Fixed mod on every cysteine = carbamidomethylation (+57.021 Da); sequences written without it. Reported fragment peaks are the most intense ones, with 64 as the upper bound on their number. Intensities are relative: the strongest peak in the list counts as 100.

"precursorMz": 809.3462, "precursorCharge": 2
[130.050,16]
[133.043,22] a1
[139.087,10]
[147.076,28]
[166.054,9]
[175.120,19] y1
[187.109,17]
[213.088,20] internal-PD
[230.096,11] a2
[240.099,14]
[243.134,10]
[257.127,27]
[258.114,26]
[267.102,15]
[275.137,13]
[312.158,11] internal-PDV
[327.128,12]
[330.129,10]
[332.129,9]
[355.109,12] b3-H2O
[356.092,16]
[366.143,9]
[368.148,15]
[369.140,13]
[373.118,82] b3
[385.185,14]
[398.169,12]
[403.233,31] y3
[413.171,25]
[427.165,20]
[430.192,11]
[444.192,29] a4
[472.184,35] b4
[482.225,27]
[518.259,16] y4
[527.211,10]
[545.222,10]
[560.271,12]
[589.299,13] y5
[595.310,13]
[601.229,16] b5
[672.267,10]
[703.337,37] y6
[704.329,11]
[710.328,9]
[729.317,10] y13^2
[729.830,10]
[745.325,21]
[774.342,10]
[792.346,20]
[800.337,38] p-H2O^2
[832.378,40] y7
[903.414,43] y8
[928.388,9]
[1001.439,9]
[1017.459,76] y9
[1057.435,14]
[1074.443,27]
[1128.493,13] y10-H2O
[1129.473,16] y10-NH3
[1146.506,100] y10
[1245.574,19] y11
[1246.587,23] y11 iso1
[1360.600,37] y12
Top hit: CPDVENAENADVER
Probability: 0.99
Modifications: only the fixed ones
Error: +2.6 ppm
Intensity explained: 57%
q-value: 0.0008
Protein: Phospholipid phosphatase 2 (plpp2a, A0ACD6B5N7)
Species: Danio rerio
Precursor neutral mass: 1616.678 Da

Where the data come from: Taxonomy: Danio rerio. Conditions of this sample: material: gut; genotype: wild type. For digestion, trypsin was used. The measurements used Orbitrap Exploris 480 as the mass spectrometer and HCD for fragmentation.